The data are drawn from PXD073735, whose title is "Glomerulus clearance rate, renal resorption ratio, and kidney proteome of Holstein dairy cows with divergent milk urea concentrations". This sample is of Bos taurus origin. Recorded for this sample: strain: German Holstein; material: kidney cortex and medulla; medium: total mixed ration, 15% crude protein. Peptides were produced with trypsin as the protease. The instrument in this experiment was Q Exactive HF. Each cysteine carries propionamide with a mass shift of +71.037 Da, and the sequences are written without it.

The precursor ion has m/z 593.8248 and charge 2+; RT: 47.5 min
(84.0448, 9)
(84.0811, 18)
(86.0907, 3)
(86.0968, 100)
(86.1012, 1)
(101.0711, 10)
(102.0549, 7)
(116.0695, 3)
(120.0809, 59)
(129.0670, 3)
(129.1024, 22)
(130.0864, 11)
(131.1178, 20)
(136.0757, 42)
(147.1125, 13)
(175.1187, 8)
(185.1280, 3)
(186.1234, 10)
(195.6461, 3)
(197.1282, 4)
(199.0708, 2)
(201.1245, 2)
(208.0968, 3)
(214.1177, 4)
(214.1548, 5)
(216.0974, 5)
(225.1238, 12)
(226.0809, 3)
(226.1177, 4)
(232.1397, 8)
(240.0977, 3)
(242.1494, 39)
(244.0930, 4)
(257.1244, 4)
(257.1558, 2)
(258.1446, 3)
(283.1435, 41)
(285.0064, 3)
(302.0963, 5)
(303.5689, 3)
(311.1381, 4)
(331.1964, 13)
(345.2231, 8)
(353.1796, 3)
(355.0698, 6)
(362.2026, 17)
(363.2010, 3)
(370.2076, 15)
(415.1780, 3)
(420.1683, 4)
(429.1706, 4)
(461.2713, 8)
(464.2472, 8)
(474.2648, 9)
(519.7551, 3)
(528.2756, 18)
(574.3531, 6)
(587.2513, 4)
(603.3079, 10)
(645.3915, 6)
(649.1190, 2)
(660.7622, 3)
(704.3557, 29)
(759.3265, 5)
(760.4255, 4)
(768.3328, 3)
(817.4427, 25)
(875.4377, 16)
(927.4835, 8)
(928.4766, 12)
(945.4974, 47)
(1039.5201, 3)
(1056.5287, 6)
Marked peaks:
imm E-H2O: 84.0448
imm L/I: 86.0968
imm Q: 101.0711
imm E: 102.0549
y1+: 175.1187
a2+: 214.1548
b2-NH3+: 225.1238
y2+: 232.1397
b2+: 242.1494
internal QQ: 257.1244
y3+: 345.2231
b3-NH3+: 353.1796
b3+: 370.2076
y8-H2O++: 464.2472
y4+: 474.2648
y9-H2O++: 528.2756
y5+: 603.3079
y6+: 704.3557
y7+: 817.4427
y8-H2O+: 927.4835
y8-NH3+: 928.4766
y8+: 945.4974
y9-NH3+: 1056.5287
Top candidate: IQQLTEELGR
Confidence: confident, 99%
Lower-ranked matches: none close
Explained intensity: 49% | Protein's organism: Bos taurus | Observed mass: 1185.635 Da | Order not shown by the fragments: I1-Q2